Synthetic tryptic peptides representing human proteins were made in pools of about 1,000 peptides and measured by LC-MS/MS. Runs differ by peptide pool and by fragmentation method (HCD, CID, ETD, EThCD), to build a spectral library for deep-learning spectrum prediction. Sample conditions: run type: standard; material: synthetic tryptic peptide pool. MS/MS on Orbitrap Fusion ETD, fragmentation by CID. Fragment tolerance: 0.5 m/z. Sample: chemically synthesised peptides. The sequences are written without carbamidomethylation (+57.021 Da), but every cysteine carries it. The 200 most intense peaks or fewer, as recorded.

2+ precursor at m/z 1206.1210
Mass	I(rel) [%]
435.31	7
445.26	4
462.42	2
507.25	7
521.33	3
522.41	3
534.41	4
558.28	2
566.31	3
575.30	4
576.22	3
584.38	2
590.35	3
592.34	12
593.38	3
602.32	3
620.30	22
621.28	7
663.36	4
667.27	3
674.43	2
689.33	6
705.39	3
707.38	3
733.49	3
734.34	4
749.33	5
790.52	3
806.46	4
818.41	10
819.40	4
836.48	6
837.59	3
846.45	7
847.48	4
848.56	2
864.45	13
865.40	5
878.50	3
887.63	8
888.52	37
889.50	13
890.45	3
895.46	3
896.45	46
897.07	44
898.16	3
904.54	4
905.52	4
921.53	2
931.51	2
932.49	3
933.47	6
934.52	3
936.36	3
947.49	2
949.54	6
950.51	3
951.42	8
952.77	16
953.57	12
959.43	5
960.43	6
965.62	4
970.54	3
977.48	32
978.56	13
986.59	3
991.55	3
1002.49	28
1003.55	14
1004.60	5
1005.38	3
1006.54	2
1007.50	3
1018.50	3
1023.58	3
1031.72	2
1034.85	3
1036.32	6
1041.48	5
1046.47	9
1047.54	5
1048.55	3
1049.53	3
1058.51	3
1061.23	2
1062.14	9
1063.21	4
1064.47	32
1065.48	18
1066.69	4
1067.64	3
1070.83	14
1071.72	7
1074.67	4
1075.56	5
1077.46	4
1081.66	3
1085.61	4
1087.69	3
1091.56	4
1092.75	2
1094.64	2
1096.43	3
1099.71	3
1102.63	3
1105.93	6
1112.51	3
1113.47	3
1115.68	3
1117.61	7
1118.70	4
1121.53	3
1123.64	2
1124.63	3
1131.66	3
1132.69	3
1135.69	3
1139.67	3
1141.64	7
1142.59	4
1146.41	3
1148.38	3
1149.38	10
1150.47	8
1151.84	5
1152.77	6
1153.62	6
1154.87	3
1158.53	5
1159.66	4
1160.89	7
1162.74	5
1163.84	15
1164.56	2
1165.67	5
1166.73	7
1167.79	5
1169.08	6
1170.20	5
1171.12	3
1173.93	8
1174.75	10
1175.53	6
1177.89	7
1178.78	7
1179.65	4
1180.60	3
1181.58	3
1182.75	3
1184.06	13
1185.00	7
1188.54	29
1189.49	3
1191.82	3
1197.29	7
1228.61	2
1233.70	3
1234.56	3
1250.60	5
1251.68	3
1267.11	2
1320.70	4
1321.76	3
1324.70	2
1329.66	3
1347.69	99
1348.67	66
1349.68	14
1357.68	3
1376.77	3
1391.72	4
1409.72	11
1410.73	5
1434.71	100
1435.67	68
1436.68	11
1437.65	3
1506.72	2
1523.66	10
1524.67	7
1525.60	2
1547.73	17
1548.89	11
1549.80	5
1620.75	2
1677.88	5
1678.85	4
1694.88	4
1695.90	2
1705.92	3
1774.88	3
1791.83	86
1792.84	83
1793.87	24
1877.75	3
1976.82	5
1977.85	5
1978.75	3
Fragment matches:
- 435.31: y3 +FIR
- 534.41: y4 +V
- 663.36: y5 +E
- 888.52: y7 +PQ
- 1002.49: y8 +N
- 1250.60: y10 +TF
- 1347.69: y11 +P
- 1434.71: y12 +S
- 1547.73: y13 +L
- 1694.88: y14 +F
- 1791.83: y15 +P
- 896.45: y15²⁺
- 507.25: b4
- 620.30: b5 +I
- 864.45: b7 +PF
- 977.48: b8 +L
- 1064.47: b9 +S
- 1409.72: b12 +PTF
- 1523.66: b13 +N
- 1620.75: b14 +P
- 1329.66: y11-H2O
- 1677.88: y14-NH3
- 1774.88: y15-NH3
- 602.32: b5-H2O
- 846.45: b7-H2O
- 959.43: b8-H2O
- 1046.47: b9-H2O
- 1391.72: b12-H2O
- 1506.72: b13-NH3
- 592.34: a5
- 689.33: a6
- 621.28: b5 M+1
- 847.48: b7-H2O M+1
- 865.40: b7 M+1
- 889.50: y7 M+1
- 978.56: b8 M+1
- 1003.55: y8 M+1
- 1047.54: b9-H2O M+1
- 1065.48: b9 M+1
- 1251.68: y10 M+1
- 1348.67: y11 M+1
- 1410.73: b12 M+1
- 1435.67: y12 M+1
- 1524.67: b13 M+1
- 1548.89: y13 M+1
- 1678.85: y14-NH3 M+1
- 1695.90: y14 M+1
- 1792.84: y15 M+1
Leading candidate: YVEDIPFLSPTFNPQEVFIR
Certainty: confident, 99%
Runners-up: none
Monoisotopic mass: 2410.2209 Da
Error: +2.7 ppm
Bond coverage: 13 of 19
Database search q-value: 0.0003
Precursor neutral mass: 2410.227 Da
Order taken from the database: Y1-D4, T11-F12, F18-R20